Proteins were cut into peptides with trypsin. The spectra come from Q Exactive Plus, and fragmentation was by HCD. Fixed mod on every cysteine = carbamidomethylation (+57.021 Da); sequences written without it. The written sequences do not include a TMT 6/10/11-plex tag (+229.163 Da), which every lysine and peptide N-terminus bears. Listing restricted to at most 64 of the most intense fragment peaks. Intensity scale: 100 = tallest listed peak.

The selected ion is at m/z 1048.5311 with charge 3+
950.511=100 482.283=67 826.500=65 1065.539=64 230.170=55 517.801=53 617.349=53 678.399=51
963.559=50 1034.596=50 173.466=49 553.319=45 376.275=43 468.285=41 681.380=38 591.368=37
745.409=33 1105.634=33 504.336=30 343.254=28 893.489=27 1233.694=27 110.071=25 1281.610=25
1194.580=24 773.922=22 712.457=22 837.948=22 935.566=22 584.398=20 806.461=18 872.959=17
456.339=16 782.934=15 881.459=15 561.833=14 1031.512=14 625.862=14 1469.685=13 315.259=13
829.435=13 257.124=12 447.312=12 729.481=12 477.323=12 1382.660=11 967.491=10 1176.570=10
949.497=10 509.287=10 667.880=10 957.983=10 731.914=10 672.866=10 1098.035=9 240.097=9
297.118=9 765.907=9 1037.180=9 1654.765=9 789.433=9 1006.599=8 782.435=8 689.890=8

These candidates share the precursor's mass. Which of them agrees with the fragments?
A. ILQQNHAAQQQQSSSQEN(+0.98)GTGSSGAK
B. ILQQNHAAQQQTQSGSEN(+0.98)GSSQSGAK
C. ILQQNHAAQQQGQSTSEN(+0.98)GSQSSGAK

Option: C; peptide: ILQQNHAAQQQGQSTSEN(+0.98)GSQSSGAK. Ion matches (b and y): 22 for A, 26 for B and 32 for C.

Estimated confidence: 99%
Fragment matches: 110.071 immonium H, 230.170 tag ion, 257.124 internal QQ, 315.259 a1, 343.254 b1, 376.275 y1, 447.312 y2, 456.339 b2, 482.283 b6^2+, 504.336 y3, 509.287 b7-NH3^2+, 517.801 b7^2+, 553.319 b8^2+, 584.398 b3, 591.368 y4, 617.349 b9^2+, 672.866 b10-NH3^2+, 678.399 y5, 681.380 b10^2+, 712.457 b4, 745.409 b11^2+, 773.922 b12^2+, 789.433 y6-NH3, 806.461 y6, 826.500 b5, 829.435 b13-NH3^2+, 837.948 b13^2+, 872.959 b14-NH3^2+, 881.459 b14^2+, 893.489 y7, 935.566 a6, 950.511 y8, 963.559 b6, 1006.599 a7, 1031.512 b17-NH3^2+, 1034.596 b7, 1065.539 y9, 1105.634 b8, 1176.570 y10-H2O, 1194.580 y10, 1233.694 b9, 1281.610 y11, 1382.660 y12, 1469.685 y13, 1654.765 y15